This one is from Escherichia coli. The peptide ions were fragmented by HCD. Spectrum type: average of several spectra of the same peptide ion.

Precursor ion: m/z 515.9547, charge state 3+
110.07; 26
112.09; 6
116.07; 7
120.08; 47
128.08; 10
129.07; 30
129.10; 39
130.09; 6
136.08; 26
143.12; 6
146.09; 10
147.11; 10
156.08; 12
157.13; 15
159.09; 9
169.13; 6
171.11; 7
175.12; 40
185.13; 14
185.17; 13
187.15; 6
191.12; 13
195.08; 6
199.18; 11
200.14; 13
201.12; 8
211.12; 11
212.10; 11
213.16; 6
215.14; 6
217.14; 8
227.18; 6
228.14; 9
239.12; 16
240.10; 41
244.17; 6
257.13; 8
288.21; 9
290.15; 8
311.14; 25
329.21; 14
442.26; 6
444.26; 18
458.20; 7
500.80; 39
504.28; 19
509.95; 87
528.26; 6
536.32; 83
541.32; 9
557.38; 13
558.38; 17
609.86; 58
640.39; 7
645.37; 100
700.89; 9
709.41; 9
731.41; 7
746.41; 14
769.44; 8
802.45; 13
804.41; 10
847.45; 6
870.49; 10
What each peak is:
175.12: y1 +R
329.21: y5++
444.26: y7++ +TE
500.80: y8++ +L
536.32: y9++ +A
609.86: y10++ +F
645.37: y11++ +A
709.41: y12++ +Q
257.13: b2 +QQ
442.26: y3-NH3
541.32: y4-NH3
640.39: y5-NH3
769.44: y6-NH3
870.49: y7-NH3
700.89: y12-NH3++
239.12: b2-H2O
240.10: b2-NH3
311.14: b3-NH3
528.26: b5-H2O
509.95: p-H2O+++
157.13: internal-AL-CO
185.13: internal-AL
187.15: internal-LT-CO
200.14: internal-VQ-CO
215.14: internal-LT
228.14: internal-VQ
290.15: internal-AFA
112.09: immonium R-NH3
120.08: immonium F
Best hit: QQAFALTEVVQRR - 99%
Elemental formula: C67H112N22O20
Matched intensity: 63%
Protein: Chromosome partition protein MukB (mukB, P22523)
Position in protein: 955-967
Species: Escherichia coli